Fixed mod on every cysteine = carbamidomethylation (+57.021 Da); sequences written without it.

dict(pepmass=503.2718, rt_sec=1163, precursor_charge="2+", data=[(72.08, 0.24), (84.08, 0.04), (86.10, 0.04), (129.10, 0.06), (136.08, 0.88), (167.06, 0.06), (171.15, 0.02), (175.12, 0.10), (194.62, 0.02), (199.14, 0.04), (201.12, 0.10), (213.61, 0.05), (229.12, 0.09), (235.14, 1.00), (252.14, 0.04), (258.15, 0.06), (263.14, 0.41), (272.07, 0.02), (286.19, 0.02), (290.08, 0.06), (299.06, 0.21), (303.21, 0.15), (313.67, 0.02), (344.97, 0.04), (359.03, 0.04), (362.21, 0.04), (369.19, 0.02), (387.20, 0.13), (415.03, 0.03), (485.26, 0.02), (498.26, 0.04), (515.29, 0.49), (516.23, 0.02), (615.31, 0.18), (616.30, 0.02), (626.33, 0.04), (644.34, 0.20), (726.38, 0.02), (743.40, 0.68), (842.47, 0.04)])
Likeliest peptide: YVVEPDRK (0.99)
Backbone bonds with an ion: 5 of 7 | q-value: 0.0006 | Measured neutral mass: 1004.529 Da
Identified fragments: [(235.14, "a2"), (136.08, "immonium Y"), (743.40, "y6"), (515.29, "y4"), (263.14, "b2"), (72.08, "immonium V"), (644.34, "y5"), (303.21, "y2"), (201.12, "int VE-CO"), (229.12, "int VE"), (258.15, "y4^2"), (129.10, "y1-H2O"), (84.08, "immonium K-NH3"), (626.33, "y5-H2O"), (498.26, "y4-NH3"), (362.21, "b3"), (842.47, "y7"), (199.14, "int VV"), (369.19, "int PDR"), (286.19, "y2-NH3"), (313.67, "y5-H2O^2"), (726.38, "y6-NH3"), (171.15, "int VV-CO")]

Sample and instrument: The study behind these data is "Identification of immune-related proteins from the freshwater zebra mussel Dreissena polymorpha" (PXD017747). Material from Dreissena polymorpha was analysed. Digestion protease: trypsin. The mass spectrometer used for acquisition was Q Exactive HF.